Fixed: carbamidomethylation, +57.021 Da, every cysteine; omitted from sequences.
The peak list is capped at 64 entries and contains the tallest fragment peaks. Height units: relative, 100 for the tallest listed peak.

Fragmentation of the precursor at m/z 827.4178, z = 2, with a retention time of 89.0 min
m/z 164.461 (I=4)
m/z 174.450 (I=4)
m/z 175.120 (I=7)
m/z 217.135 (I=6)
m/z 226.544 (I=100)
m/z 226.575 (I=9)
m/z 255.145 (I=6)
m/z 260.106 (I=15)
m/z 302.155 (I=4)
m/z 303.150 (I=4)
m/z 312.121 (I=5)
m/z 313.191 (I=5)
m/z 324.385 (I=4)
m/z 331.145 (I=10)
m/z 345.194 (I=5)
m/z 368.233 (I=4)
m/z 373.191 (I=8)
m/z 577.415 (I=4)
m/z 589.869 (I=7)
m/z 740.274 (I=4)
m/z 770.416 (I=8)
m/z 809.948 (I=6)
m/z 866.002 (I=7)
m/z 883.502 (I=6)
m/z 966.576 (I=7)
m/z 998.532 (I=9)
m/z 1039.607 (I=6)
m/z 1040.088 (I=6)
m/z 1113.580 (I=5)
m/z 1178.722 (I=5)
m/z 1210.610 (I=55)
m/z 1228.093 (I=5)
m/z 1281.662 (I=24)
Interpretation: AGMIAPDDITFAYLR
Conf.: 99%
Mods: none | Chemical formula: C75H116N18O22S | Theoretical neutral mass: 1652.8232 Da | Intensity explained: 39% | Bonds covered: 7 of 14 | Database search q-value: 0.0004 | Protein match: 3-isopropylmalate dehydratase (FOMPIDRAFT_1036341, S8E9Z5) | Position in protein: 242-256 | Measured neutral mass: 1652.821 Da | Residues the ladder does not order: A1-M3, P6-D7, T10-L14
Peak labels:
mz,ion
1210.61,y10
1281.66,y11
260.11,b3
998.53,y8
770.42,y6
373.19,b4
175.12,y1
883.50,y7
345.19,a4
302.16,int GMI

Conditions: The sample comes from Fomitopsis pinicola. Peptides were produced with trypsin as the protease. Instrument: Orbitrap Exploris 480.